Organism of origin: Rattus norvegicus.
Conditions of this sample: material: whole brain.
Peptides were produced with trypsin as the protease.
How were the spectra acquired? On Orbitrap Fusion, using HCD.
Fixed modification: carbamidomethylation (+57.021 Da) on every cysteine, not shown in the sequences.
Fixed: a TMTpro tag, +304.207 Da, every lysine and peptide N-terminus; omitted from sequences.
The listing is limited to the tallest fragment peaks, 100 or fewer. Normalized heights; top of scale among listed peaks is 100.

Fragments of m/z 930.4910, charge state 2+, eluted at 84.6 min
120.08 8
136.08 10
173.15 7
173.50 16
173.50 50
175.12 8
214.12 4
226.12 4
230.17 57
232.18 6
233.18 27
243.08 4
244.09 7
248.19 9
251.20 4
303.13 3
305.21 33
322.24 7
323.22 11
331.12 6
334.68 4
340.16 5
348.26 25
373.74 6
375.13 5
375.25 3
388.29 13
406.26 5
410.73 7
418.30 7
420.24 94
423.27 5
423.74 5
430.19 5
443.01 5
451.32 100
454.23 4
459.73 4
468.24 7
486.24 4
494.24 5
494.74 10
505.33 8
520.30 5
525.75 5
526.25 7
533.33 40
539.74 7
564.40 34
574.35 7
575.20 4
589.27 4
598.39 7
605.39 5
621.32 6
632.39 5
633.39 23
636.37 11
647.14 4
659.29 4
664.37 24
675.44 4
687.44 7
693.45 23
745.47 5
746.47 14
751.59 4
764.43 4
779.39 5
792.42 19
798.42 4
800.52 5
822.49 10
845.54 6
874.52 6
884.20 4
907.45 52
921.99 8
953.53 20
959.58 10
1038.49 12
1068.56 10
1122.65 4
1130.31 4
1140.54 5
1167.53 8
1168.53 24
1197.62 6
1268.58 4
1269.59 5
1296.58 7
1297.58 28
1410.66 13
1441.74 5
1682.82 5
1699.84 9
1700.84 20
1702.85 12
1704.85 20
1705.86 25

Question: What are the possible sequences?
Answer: DLMQDMEELK 99%

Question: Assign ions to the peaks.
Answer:
* 451.32 = y1
* 564.40 = y2
* 693.45 = y3
* 822.49 = y4
* 953.53 = y5
* 1068.56 = y6
* 420.24 = b1
* 533.33 = b2
* 664.37 = b3
* 792.42 = b4
* 907.45 = b5
* 1038.49 = b6
* 1167.53 = b7
* 1296.58 = b8
* 675.44 = y3-H2O
* 505.33 = a2
* 636.37 = a3
* 764.43 = a4
* 1268.58 = a8
* 921.99 = precursor-NH3²⁺
* 375.13 = int MQD
* 305.21 = tag ion
* 1269.59 = a8 iso1